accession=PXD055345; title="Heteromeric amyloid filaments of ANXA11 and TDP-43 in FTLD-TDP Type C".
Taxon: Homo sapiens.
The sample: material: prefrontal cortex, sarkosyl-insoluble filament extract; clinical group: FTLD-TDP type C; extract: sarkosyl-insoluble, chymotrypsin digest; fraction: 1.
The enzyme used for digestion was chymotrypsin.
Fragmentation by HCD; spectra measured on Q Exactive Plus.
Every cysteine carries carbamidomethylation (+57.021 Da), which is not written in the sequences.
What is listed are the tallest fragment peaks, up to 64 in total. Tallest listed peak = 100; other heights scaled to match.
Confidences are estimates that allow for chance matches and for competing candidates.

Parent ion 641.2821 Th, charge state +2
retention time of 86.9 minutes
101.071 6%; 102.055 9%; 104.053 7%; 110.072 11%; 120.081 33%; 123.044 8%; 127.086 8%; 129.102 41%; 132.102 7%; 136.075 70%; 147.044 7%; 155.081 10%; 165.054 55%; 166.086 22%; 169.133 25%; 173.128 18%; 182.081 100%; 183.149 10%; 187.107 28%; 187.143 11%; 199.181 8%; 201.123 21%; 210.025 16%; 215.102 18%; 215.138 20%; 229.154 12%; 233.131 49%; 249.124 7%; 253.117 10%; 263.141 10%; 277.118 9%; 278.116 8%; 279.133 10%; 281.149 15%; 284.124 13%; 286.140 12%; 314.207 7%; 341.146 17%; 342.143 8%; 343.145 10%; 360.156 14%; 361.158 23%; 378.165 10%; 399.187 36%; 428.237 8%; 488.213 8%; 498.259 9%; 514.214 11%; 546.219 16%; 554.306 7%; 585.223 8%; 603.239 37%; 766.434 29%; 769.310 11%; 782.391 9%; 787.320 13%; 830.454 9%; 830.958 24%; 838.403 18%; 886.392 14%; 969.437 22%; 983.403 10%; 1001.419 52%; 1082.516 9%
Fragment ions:
ion	m/z
y(1)+	182.081
y(2)+	281.149
b(2)+	155.081
b(4)+	341.146
b(5)+	488.213
b(6)+	603.239
b(8)+	787.320
b(9)+	886.392
b(10)+	1001.419
y(2)-H2O+	263.141
y(3)-H2O+	378.165
b(8)-H2O+	769.310
b(10)-H2O+	983.403
a(2)+	127.086
internal-PGE	284.124
internal-FDP	360.156
internal-DPSV	399.187
internal-PSVDV	498.259
internal-PGEFD	546.219
immonium E	102.055
immonium F	120.081
immonium Y	136.075
ID: GPGEFDPSVDVY
Estimated confidence: 99%
Mods: none | Elemental formula: C58H80N12O21 | Intensity explained: 44% | Bonds covered: 8 of 11 | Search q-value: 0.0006 | Residues whose order the peaks leave open: G1-P2, G3-E4, P7-S8